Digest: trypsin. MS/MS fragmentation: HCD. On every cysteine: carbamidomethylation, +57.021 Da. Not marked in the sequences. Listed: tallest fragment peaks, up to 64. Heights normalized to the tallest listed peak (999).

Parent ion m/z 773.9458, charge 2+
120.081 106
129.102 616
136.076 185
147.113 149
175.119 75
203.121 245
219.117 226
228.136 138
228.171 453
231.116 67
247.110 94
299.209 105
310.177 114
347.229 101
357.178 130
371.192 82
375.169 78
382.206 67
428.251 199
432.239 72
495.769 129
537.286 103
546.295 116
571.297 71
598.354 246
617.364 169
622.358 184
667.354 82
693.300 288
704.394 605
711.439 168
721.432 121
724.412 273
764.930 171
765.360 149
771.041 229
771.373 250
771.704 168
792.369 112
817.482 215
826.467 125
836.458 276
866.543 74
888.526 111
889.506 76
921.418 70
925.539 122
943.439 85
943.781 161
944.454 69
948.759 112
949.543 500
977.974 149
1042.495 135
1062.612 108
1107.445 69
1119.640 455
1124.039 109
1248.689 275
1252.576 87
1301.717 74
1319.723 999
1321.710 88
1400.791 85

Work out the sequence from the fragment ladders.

The precursor ion at m/z 773.9458 carries charge 2+, so its neutral mass is 1545.877 Da.

y series, read from the C-terminus, beginning at water plus a proton (19.018):
y1 147.113: +128.095 = K
y3 347.229: +200.116 = a gap that fits L/I + S, or T + V (order open)
y5 622.358: +275.129 = a gap that fits F + Q, or K + M(+15.99) (order open)
y6 721.432: +99.074 = V
y7 836.458: +115.026 = D
y8 949.543: +113.085 = L/I
y9 1062.612: +113.069 = L/I
y10 1119.640: +57.028 = G
y11 1248.689: +129.049 = E
y12 1319.723: +71.034 = A
End of the y ladder to MH+: 227.16 = a gap that fits K + V (order open)

b series read N-terminus first; origin at a proton (1.007):
b2 228.171: +227.164 = a gap that fits K + V (order open)
b3 299.209: +71.038 = A
b4 428.251: +129.042 = E
b6 598.354: +170.103 = a gap that fits A + V, or G + L/I (order open)
b7 711.439: +113.085 = L/I
b8 826.467: +115.028 = D
b9 925.539: +99.072 = V
b? 1301.717: +376.178 = a gap, left open
b? 1400.791: +99.074 = V
Last b ion to MH+ minus water: 128.08 = K

Given the precursor mass, the b ion at 1301.717 and the y ion at 347.229 break bonds that are 101.05 apart: T

Reading, N- to C-terminus: <gap 227.164>AEGLLDV<gap 275.129>TVK (unresolved stretches are given as masses). L is written for L/I.

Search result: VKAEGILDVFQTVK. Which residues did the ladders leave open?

227.164 Da is VK, whose residues add up to 227.163.
275.129 Da is FQ, whose residues add up to 275.127.
Peptide mass: 1545.877 Da (calculated).

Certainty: 0.99
Peak labels:
  120.081 imm. F
  129.102 y1-H2O
  147.113 y1
  228.171 b2
  299.209 b3
  347.229 y3
  371.192 int AEGI
  428.251 b4
  598.354 b6
  622.358 y5
  704.394 y6-NH3
  711.439 b7
  721.432 y6
  724.412 y13^2
  764.930 parent-H2O^2
  826.467 b8
  836.458 y7
  925.539 b9
  949.543 y8
  1062.612 y9
  1119.640 y10
  1248.689 y11
  1301.717 b12
  1319.723 y12
  1400.791 b13